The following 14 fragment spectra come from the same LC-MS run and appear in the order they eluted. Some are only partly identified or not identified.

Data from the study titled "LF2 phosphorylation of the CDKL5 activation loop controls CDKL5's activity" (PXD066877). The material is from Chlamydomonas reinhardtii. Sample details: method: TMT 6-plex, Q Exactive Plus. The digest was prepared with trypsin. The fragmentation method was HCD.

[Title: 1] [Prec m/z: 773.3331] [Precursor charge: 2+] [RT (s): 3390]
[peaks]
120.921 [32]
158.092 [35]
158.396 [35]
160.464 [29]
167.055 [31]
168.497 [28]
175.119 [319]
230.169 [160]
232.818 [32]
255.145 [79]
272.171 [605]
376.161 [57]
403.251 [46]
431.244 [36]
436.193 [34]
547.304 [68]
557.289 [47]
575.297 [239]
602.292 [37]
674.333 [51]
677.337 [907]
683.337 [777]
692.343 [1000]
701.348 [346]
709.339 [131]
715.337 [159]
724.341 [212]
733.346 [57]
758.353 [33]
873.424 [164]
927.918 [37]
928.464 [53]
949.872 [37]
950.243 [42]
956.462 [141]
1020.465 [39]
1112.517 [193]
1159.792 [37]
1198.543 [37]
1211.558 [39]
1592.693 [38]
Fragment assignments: 158.092: y1-NH3+ | 175.119: y1+ | 230.169: tag ion | 255.145: y2-NH3+ | 272.171: y2+ | 403.251: a3+ | 431.244: b3+ | 547.304: a5+ | 557.289: b5-H2O+ | 575.297: b5+ | 724.341: parent-H3PO4++ | 873.424: b9+ | 956.462: b10-CH4SO+ | 1020.465: b10+
Best match: [+229.1629]-GGSGSPSGGM[+15.9949]SS[+79.9663]PR
Assignment confidence: probable, 85%
Runners-up: something else (outside chance, 15%)
Measured neutral mass: 1544.652 Da

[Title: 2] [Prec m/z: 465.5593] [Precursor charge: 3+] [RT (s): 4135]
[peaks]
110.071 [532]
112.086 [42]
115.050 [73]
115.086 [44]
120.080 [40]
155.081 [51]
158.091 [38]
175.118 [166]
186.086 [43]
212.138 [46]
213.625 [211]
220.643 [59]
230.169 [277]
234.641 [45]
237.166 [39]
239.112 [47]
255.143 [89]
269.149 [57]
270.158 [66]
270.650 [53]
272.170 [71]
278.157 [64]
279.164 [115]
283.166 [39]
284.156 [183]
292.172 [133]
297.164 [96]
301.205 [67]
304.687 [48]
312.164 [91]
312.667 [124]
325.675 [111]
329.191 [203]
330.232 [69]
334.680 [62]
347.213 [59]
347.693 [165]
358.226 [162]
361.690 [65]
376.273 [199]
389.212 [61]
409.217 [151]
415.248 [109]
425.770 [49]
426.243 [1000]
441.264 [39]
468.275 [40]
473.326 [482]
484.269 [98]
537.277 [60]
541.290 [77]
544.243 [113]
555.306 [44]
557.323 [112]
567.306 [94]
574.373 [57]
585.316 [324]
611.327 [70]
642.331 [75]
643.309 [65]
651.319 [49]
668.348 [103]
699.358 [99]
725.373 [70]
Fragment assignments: 112.086: R-NH3 immonium | 158.091: y1-NH3+ | 175.118: y1+ | 213.625: y4++ | 230.169: tag ion | 255.143: y2-NH3+ | 272.170: y2+ | 312.164: y3-NH3+ | 329.191: y3+ | 330.232: a1+ | 358.226: b1+ | 409.217: y4-NH3+ | 426.243: y4+ | 441.264: b2-H3PO4+ | 537.277: y5-NH3+ | 611.327: y6+ | 651.319: y7-NH3+ | 668.348: y7+
Best match: [+229.1629]-QT[+79.9663]STGGQPGPR
Assignment confidence: uncertain, 50%
Runners-up: [+229.1629]-QTS[+79.9663]TGGQPGPR (outside chance, 30%); [+229.1629]-QTST[+79.9663]GGQPGPR (outside chance, 15%)
Too few site-determining ions to place the modification firmly.
Measured neutral mass: 1393.656 Da

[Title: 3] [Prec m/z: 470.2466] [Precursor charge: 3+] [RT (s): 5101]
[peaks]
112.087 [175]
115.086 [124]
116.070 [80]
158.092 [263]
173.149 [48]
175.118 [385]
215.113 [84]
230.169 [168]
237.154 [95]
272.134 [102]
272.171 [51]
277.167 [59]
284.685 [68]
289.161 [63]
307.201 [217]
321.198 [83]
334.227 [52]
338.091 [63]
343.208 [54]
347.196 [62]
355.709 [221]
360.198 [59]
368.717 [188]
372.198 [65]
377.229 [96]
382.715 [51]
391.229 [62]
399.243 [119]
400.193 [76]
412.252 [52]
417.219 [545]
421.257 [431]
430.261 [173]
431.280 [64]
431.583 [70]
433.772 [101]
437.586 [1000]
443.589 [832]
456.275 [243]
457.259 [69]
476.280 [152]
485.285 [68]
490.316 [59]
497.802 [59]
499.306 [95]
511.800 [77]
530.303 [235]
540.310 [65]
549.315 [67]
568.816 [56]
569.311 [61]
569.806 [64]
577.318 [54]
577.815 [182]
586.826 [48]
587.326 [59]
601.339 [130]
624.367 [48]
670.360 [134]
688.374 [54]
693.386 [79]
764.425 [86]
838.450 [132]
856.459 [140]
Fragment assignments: 112.087: R-NH3 immonium | 158.092: y1-NH3+ | 175.118: y1+ | 215.113: y2-NH3+ | 230.169: tag ion | 237.154: b2++ | 272.134: y3-NH3+ | 277.167: b3-NH3++ | 289.161: y3+ | 321.198: b4++ | 355.709: b5-H3PO4++ | 360.198: y4+ | 391.229: b6-H3PO4++ | 400.193: y5-NH3+ | 417.219: y5+ | 437.586: parent-H3PO4+++ | 456.275: b2-NH3+ | 476.280: b8-H3PO4++ | 511.800: b9-H3PO4++ | 530.303: y6+ | 540.310: b10-H3PO4++ | 568.816: b11-H3PO4++ | 601.339: y7+ | 624.367: b4-NH3+ | 670.360: y8-H3PO4+ | 838.450: y10-H3PO4+
Best match: [+229.1629]-SRPAS[+79.9663]ALGAGGR
Assignment confidence: secure, 99%
Runners-up: none in contention
Measured neutral mass: 1407.718 Da

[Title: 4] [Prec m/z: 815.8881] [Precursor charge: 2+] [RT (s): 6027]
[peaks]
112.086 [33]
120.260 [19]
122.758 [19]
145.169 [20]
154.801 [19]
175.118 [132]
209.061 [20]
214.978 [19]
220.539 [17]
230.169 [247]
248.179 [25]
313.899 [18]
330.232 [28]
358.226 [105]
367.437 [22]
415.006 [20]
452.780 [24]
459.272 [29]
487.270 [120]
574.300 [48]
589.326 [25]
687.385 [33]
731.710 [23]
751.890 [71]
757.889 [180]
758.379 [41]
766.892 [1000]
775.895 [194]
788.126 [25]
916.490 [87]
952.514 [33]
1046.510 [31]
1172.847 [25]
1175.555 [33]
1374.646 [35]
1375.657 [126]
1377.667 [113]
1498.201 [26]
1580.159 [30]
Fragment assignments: 112.086: R-NH3 immonium | 175.118: y1+ | 230.169: tag ion | 330.232: a1+ | 358.226: b1+ | 459.272: a2+ | 487.270: b2+ | 574.300: b3+ | 687.385: b4+ | 766.892: parent-H3PO4++ | 916.490: b6+ | 1046.510: y11-H3PO4+ | 1175.555: y12-H3PO4+
Best match: [+229.1629]-QESLTQAS[+79.9663]GSASR
Assignment confidence: outside chance, 35%
Runners-up: [+229.1629]-QESLTQASGSAS[+79.9663]R (outside chance, 35%); [+229.1629]-QESLTQASGS[+79.9663]ASR (outside chance, 25%)
Too few site-determining ions to place the modification firmly.
Measured neutral mass: 1629.762 Da

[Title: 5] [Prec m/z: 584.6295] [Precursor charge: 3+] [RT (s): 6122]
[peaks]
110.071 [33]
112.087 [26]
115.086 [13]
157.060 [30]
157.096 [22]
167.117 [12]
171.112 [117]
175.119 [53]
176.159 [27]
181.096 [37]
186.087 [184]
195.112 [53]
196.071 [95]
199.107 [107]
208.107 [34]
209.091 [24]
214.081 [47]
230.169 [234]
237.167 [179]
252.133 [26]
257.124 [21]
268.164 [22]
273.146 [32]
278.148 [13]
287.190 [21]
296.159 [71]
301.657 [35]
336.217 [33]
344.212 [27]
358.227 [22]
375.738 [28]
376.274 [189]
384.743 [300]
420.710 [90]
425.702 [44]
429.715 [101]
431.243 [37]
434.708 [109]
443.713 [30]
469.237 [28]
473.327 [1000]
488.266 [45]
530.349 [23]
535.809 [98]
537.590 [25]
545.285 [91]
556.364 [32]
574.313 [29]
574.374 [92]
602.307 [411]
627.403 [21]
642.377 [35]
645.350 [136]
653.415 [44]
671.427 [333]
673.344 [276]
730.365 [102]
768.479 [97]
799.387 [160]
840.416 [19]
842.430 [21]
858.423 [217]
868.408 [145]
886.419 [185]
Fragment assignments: 167.117: int(PP-CO) | 171.112: int(PT-CO) | 181.096: int(PT-H2O) | 186.087: int(GGA) | 195.112: int(PP) | 199.107: int(PT) | 230.169: tag ion | 237.167: y2++ | 278.148: int(PPT-H2O) | 287.190: b1+ | 296.159: int(PPT) | 336.217: y4++ | 344.212: b2+ | 375.738: y5-H2O++ | 376.274: y1+ | 384.743: y5++ | 431.243: b3+ | 473.327: y2+ | 488.266: b4+ | 545.285: b5+ | 556.364: y3-H2O+ | 574.313: a6+ | 574.374: y3+ | 602.307: b6+ | 645.350: a7+ | 653.415: y4-H2O+ | 671.427: y4+ | 673.344: b7+ | 730.365: b8+ | 768.479: y5+ | 799.387: b9-H3PO4+ | 886.419: b10-H3PO4+
Best match: [+229.1629]-GGSGGGAGS[+79.9663]SPPTPK[+229.1629]
Assignment confidence: uncertain, 50%
Runners-up: [+229.1629]-GGSGGGAGSS[+79.9663]PPTPK[+229.1629] (uncertain, 45%)
Too few site-determining ions to place the modification firmly.
Measured neutral mass: 1750.867 Da

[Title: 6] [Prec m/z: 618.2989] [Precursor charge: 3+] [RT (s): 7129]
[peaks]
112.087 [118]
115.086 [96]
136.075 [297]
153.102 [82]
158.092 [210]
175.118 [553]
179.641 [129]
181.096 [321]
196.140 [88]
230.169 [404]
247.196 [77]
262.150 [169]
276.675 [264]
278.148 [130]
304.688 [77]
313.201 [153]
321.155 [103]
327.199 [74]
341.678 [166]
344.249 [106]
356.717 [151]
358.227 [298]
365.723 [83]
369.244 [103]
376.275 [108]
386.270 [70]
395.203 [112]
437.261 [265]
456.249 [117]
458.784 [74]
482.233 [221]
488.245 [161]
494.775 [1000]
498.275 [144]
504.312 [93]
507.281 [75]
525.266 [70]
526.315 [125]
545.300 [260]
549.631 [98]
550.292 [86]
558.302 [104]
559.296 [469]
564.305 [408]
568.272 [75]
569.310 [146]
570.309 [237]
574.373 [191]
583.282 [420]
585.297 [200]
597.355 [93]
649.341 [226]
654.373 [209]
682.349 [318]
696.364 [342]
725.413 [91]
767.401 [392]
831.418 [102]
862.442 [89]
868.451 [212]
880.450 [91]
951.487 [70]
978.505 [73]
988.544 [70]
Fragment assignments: 112.087: R-NH3 immonium | 136.075: Y immonium | 158.092: y1-NH3+ | 175.118: y1+ | 230.169: tag ion | 276.675: b3-H3PO4++ | 321.155: y2-NH3+ | 327.199: b4-H3PO4++ | 386.270: b1+ | 395.203: y3+ | 482.233: y4+ | 583.282: y5+ | 696.364: y6+ | 767.401: y7+ | 868.451: y8+ | 951.487: y9-CH4SO+
Best match: [+229.1629]-RPS[+79.9663]TSM[+15.9949]TALTSGYR
Assignment confidence: probable, 90%
Runners-up: [+229.1629]-RPST[+79.9663]SM[+15.9949]TALTSGYR (outside chance, 5%)
Too few site-determining ions to place the modification firmly.
Measured neutral mass: 1851.875 Da

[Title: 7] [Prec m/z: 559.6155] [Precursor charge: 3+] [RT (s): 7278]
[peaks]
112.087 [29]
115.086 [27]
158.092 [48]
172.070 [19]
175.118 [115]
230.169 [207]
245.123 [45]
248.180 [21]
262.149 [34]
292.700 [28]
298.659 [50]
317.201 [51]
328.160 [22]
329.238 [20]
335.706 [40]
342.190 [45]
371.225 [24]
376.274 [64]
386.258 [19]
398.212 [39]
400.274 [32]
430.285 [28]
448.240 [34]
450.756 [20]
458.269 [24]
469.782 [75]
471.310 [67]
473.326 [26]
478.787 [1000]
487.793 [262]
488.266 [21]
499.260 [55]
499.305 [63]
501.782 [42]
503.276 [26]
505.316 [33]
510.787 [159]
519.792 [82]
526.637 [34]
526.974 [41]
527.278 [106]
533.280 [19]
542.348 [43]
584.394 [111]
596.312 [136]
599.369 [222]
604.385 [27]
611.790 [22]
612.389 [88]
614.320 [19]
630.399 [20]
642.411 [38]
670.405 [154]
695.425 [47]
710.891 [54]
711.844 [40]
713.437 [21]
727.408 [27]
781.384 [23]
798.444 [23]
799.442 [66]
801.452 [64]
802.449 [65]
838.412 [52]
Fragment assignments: 112.087: R-NH3 immonium | 158.092: y1-NH3+ | 172.070: int(GGG) | 175.118: y1+ | 230.169: tag ion | 245.123: y2-NH3+ | 262.149: y2+ | 298.659: y6-H3PO4++ | 398.212: y4-H2O+ | 400.274: b2+ | 471.310: b3+ | 499.260: y5-H3PO4+ | 542.348: b4+ | 596.312: y6-H3PO4+ | 599.369: b5+ | 642.411: a6+ | 670.405: b6+ | 781.384: y9-H3PO4+ | 838.412: y10-H3PO4+
Best match: [+229.1629]-GLAAGAAGGGAPT[+79.9663]GPSR
Assignment confidence: probable, 85%
Runners-up: [+229.1629]-GLAAGAAGGGAPTGPS[+79.9663]R (outside chance, 15%)
Too few site-determining ions to place the modification firmly.
Measured neutral mass: 1675.825 Da

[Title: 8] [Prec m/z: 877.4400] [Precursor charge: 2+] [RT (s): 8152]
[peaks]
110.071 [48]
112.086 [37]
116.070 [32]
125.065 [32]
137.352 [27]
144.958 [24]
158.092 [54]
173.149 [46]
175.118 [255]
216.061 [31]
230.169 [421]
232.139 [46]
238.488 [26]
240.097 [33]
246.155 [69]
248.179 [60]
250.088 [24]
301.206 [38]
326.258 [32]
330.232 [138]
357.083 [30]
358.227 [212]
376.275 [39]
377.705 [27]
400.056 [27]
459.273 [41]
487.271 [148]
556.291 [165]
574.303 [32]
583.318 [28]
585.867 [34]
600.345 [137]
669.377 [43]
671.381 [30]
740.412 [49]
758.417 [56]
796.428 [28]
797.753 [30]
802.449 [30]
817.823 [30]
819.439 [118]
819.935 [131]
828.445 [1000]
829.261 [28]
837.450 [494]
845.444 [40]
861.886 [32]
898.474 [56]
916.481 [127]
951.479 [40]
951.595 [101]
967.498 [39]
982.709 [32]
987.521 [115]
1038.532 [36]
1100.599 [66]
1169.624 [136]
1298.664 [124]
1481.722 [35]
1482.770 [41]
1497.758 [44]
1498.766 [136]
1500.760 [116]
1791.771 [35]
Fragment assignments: 112.086: R-NH3 immonium | 158.092: y1-NH3+ | 175.118: y1+ | 230.169: tag ion | 330.232: a1+ | 358.227: b1+ | 459.273: a2+ | 487.271: b2+ | 556.291: b3-H3PO4+ | 583.318: y6-NH3+ | 600.345: y6+ | 669.377: b4-H3PO4+ | 671.381: y7+ | 740.412: b5-H3PO4+ | 758.417: y8+ | 828.445: parent-H3PO4++ | 898.474: b7-H3PO4+ | 916.481: y10+ | 987.521: y11+ | 1100.599: y12+ | 1169.624: y13-H3PO4+ | 1298.664: y14-H3PO4+
Best match: [+229.1629]-QES[+79.9663]LASASAPVAASR
Assignment confidence: secure, 98%
Runners-up: none in contention
Measured neutral mass: 1752.865 Da

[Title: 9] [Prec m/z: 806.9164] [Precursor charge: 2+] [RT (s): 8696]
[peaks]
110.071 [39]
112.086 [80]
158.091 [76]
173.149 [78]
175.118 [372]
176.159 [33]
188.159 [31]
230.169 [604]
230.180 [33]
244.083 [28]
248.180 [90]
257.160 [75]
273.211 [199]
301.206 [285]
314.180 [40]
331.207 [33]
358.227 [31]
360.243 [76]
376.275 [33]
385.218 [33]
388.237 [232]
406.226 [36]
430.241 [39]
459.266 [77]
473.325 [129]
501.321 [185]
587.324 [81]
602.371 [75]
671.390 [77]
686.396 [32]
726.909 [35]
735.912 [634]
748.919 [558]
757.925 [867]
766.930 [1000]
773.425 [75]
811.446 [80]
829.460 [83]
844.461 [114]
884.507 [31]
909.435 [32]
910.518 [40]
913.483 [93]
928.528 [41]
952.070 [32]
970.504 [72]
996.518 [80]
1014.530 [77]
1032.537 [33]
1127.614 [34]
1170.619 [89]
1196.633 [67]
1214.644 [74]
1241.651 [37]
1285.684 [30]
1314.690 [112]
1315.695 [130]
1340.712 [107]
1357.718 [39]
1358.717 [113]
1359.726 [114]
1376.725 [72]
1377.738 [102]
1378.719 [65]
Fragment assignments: 112.086: R-NH3 immonium | 158.091: y1-NH3+ | 175.118: y1+ | 230.169: tag ion | 257.160: y2-NH3+ | 273.211: a1+ | 301.206: b1+ | 314.180: y3-NH3+ | 331.207: y3+ | 360.243: a2+ | 385.218: y4-NH3+ | 388.237: b2+ | 459.266: y5+ | 473.325: a3+ | 501.321: b3+ | 587.324: y6+ | 602.371: b4+ | 671.390: b5-H3PO4+ | 686.396: y7+ | 757.925: parent-H3PO4++ | 773.425: y8+ | 829.460: b7-H3PO4+ | 844.461: y9+ | 913.483: y10-H3PO4+ | 928.528: b8-H3PO4+ | 1014.530: y11-H3PO4+ | 1127.614: y12-H3PO4+ | 1214.644: y13-H3PO4+
Best match: [+229.1629]-ASLTS[+79.9663]ASVQGAGVR
Assignment confidence: secure, 99%
Runners-up: none in contention
Measured neutral mass: 1611.818 Da

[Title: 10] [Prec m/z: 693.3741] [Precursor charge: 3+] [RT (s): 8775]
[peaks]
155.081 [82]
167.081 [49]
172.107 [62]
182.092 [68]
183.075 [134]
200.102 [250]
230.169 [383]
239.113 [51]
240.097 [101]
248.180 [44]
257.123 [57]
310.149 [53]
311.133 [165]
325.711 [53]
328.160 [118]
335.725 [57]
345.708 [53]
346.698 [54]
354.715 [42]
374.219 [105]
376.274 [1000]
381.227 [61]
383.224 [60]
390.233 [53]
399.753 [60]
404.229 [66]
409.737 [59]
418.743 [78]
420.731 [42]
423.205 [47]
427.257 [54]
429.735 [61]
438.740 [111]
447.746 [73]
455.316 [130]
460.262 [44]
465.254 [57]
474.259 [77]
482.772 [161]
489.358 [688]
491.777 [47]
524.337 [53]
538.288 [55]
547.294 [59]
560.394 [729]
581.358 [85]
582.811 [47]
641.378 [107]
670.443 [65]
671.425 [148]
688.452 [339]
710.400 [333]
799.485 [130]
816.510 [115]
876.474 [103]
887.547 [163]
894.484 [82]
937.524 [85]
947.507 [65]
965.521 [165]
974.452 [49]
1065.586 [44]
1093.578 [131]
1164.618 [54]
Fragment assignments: 155.081: int(GP) | 172.107: int(AQ-CO) | 200.102: int(AQ) | 230.169: tag ion | 257.123: int(QQ) | 328.160: int(QAQ) | 376.274: y1+ | 404.229: b6-H3PO4++ | 447.746: b7-H3PO4++ | 455.316: int(PK[+229.1629]) | 489.358: y2+ | 547.294: b9-H3PO4++ | 560.394: y3+ | 582.811: b10-H3PO4++ | 641.378: b4+ | 670.443: y4-H2O+ | 671.425: y4-NH3+ | 688.452: y4+ | 710.400: b5-H3PO4+ | 799.485: y5-NH3+ | 816.510: y5+ | 887.547: y6+ | 894.484: b7-H3PO4+ | 965.521: b8-H3PO4+ | 974.452: b7-H2O+ | 1093.578: b9-H3PO4+ | 1164.618: b10-H3PO4+
Best match: [+42.0106]-SGPK[+229.1629]S[+79.9663]PSAQAQQAIK[+229.1629]
Assignment confidence: probable, 95%
Runners-up: none in contention
Measured neutral mass: 2077.100 Da

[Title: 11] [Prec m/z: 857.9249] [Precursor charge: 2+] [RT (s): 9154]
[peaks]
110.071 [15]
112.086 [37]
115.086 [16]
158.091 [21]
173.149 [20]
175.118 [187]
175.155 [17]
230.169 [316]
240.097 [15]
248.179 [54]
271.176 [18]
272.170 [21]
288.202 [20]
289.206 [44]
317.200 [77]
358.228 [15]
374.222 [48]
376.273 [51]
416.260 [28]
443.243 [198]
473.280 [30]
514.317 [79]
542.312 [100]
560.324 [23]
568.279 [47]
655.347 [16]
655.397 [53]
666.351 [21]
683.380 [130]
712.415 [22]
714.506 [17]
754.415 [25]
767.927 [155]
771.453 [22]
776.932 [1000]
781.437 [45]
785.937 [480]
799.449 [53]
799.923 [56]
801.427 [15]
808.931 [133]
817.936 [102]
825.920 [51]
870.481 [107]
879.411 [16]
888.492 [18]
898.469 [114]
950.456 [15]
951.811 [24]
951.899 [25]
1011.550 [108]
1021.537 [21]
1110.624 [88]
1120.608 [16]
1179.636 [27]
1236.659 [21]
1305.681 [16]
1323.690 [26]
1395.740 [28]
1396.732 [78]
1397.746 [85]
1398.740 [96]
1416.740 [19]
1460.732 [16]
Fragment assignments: 112.086: R-NH3 immonium | 158.091: y1-NH3+ | 175.118: y1+ | 230.169: tag ion | 271.176: y2-NH3+ | 288.202: y2+ | 289.206: a1+ | 317.200: b1+ | 374.222: b2+ | 416.260: y4+ | 443.243: b3-H3PO4+ | 542.312: b4-H3PO4+ | 655.397: b5-H3PO4+ | 683.380: y7-CH4SO+ | 712.415: b6-H3PO4+ | 754.415: y8-CH4SO+ | 799.449: b7-H3PO4+ | 808.931: parent-H3PO4++ | 825.920: parent-CH4SO++ | 870.481: b8-H3PO4+ | 879.411: b7-H2O+ | 898.469: y10-CH4SO+ | 950.456: b8-H2O+ | 1011.550: y11-CH4SO+ | 1110.624: y12-CH4SO+
Best match: [+229.1629]-SGS[+79.9663]VLGSAPSM[+15.9949]GALR
Assignment confidence: secure, 98%
Runners-up: none in contention
Measured neutral mass: 1713.835 Da

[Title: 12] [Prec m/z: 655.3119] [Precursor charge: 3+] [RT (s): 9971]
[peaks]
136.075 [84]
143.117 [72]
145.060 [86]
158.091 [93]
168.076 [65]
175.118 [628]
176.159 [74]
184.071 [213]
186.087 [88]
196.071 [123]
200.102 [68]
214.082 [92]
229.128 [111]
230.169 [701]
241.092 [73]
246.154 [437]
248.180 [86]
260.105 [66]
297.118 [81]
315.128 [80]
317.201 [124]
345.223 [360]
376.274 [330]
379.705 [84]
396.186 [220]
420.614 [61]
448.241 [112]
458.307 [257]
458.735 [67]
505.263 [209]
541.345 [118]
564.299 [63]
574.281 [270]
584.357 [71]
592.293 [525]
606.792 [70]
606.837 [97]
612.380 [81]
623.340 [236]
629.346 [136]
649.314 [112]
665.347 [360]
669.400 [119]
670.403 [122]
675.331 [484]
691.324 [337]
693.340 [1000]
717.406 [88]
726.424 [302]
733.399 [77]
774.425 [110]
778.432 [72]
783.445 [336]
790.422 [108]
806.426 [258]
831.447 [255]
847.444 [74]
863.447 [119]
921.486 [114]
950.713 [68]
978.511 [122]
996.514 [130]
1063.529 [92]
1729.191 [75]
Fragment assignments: 145.060: int(GS) | 158.091: y1-NH3+ | 175.118: y1+ | 186.087: int(GGA) | 229.128: y2-NH3+ | 230.169: tag ion | 246.154: y2+ | 317.201: b1+ | 345.223: y3+ | 448.241: b2+ | 458.307: y4+ | 458.735: y10-H3PO4++ | 505.263: b3+ | 541.345: y5-CH4SO+ | 564.299: a4+ | 574.281: b4-H2O+ | 592.293: b4+ | 612.380: y6-CH4SO+ | 665.347: a5+ | 669.400: y7-CH4SO+ | 675.331: b5-H2O+ | 693.340: b5+ | 726.424: y8-CH4SO+ | 733.399: y7+ | 778.432: a6+ | 783.445: y9-CH4SO+ | 790.422: y8+ | 806.426: b6+ | 847.444: y9+ | 863.447: b7+
Best match: [+229.1629]-SMGSTLGSS[+79.9663]GGGAM[+15.9949]LVAR
Assignment confidence: favoured, 75%
Runners-up: [+229.1629]-SMGSTLGS[+79.9663]SGGGAM[+15.9949]LVAR (outside chance, 20%)
Too few site-determining ions to place the modification firmly.
Measured neutral mass: 1962.914 Da

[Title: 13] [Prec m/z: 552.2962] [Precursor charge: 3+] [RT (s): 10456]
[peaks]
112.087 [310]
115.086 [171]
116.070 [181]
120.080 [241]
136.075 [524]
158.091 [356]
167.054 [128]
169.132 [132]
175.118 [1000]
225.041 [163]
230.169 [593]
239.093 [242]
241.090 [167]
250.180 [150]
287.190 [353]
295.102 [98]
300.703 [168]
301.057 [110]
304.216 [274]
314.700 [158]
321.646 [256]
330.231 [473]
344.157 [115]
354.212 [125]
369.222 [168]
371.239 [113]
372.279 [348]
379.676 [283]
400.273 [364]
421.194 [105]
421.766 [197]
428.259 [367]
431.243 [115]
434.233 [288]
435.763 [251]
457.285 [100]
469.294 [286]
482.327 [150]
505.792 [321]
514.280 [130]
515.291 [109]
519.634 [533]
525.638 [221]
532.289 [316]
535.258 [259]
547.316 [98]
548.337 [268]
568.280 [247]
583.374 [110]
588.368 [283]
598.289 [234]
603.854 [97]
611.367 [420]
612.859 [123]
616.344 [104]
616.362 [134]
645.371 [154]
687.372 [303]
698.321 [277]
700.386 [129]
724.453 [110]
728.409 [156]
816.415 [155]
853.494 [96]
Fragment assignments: 112.087: R-NH3 immonium | 158.091: y1-NH3+ | 175.118: y1+ | 230.169: tag ion | 250.180: b2++ | 314.700: b3++ | 371.239: b4++ | 434.233: y4+ | 435.763: b5++ | 482.327: b2-NH3+ | 505.792: b7-H3PO4++ | 519.634: parent-H3PO4+++ | 547.316: y5+ | 611.367: b3-NH3+ | 612.859: b9-H3PO4++ | 687.372: y7-H3PO4+ | 724.453: b4-NH3+ | 816.415: y8-H3PO4+ | 853.494: b5-NH3+
Best match: [+229.1629]-IRELEAS[+79.9663]LTSAR
Assignment confidence: secure, 99%
Runners-up: none in contention
Measured neutral mass: 1653.867 Da

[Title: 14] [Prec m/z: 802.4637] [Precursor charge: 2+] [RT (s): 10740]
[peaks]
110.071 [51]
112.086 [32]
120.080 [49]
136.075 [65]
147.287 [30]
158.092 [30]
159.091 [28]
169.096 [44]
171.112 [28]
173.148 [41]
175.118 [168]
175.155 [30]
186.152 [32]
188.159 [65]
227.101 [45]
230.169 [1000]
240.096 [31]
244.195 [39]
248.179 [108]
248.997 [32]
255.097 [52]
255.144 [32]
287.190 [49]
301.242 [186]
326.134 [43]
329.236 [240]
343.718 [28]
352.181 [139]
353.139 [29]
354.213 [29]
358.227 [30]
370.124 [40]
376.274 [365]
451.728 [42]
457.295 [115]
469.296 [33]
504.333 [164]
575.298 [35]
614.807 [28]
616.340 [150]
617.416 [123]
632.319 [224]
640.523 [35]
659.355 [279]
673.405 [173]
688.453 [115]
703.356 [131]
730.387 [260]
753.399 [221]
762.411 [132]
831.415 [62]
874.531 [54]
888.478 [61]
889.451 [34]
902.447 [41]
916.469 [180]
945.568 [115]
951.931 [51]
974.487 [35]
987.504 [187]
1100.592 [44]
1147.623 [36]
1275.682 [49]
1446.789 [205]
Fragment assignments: 159.091: W immonium | 230.169: tag ion | 301.242: a1+ | 329.236: b1+ | 376.274: y1+ | 457.295: b2+ | 504.333: y2+ | 617.416: y3+ | 659.355: b4+ | 688.453: y4+ | 730.387: b5+ | 874.531: y5+ | 888.478: a6+ | 916.469: b6+ | 945.568: y6+ | 987.504: b7+ | 1100.592: b8+ | 1147.623: y8+ | 1275.682: y9+
Best match: [+229.1629]-VQSDAWALQK[+229.1629]
Assignment confidence: secure, 99%
Runners-up: none in contention
Measured neutral mass: 1602.913 Da